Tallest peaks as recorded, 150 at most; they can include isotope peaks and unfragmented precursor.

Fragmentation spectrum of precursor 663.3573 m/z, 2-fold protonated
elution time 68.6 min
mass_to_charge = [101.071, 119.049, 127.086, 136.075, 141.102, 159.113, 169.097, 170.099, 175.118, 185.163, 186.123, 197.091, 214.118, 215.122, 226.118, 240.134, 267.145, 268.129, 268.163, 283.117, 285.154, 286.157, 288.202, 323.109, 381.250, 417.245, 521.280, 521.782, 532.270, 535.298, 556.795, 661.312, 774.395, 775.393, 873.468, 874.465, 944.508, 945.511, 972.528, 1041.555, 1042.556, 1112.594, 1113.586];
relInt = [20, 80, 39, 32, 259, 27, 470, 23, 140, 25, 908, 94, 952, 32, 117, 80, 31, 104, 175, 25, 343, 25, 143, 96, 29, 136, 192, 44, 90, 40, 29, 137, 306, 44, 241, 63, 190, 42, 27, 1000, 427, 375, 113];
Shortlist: {"NVAPAVLEDQ(deam)LR": 0.99}
Mods: deamidation on Q10
Molecular formula: C57H96N16O20
Theoretical neutral mass: 1324.6987 Da
Explained intensity: 92%
Bond coverage: 10 of 11
Neutral mass: 1324.700 Da
Order taken from the database: N1-V2
Peak annotations: 1041.56 y9 | 214.12 b2 | 186.12 a2 | 169.10 internal AP | 1042.56 y9 iso1 | 1112.59 y10 | 285.15 b3 | 774.40 y6 | 141.10 internal AP-CO | 873.47 y7 | 521.28 y9^2 | 944.51 y8 | 268.16 internal VAP | 288.20 y2 | 175.12 y1 | 661.31 y5 | 417.25 y3 | 268.13 b3-NH3 | 197.09 b2-NH3 | 532.27 y4 | 240.13 internal APA | 874.47 y7 iso1 | 775.39 y6 iso1 | 521.78 y9^2 iso1 | 945.51 y8 iso1 | 215.12 b2 iso1 | 267.15 b3-H2O | 381.25 internal PAVL | 556.80 y10^2 | 286.16 b3 iso1 | 170.10 internal AP iso1

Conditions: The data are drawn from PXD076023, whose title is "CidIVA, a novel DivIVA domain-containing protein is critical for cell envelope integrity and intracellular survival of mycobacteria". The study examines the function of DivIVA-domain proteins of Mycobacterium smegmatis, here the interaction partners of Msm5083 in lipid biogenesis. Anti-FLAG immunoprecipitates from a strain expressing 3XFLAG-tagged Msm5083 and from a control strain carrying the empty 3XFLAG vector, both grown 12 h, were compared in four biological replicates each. Digestion enzyme: trypsin. Recorded with HCD fragmentation (instrument: orbitrap).